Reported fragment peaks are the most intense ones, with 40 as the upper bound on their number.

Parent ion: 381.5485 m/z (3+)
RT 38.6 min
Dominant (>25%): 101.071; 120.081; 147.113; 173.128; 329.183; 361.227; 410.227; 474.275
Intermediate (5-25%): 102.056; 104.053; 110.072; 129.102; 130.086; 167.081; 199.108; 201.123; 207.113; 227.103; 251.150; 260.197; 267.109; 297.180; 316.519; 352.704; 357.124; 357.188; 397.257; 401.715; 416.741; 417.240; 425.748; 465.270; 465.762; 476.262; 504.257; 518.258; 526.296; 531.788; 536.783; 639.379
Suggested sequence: REAFLEHLK - secure, 99%
Mods: none
Molecular formula: C52H83N15O14
Calculated monoisotopic mass: 1141.6244 Da
Mass error: -0.6 ppm
Share of listed intensity explained: 27%
Backbone bonds with an ion: 6 of 8
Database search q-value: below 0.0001
Precursor neutral mass: 1141.624 Da
Residues the ladder does not order: R1-A3
Assigned peaks: 102.056 (imm(E)), 110.072 (imm(H)), 120.081 (imm(F)), 129.102 (y1-H2O), 130.086 (y1-NH3), 147.113 (y1), 260.197 (y2), 357.188 (b3), 397.257 (y3), 476.262 (a4), 504.257 (b4), 526.296 (y4), 639.379 (y5)

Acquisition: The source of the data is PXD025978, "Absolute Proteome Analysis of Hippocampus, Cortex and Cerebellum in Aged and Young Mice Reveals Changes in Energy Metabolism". Origin (species): Mus musculus. The sample: strain: C57BL/10J; extract: SDS lysate, MED FASP LysC and trypsin digest. Protease: trypsin. Acquisition details: instrument Q Exactive HF, fragmentation HCD.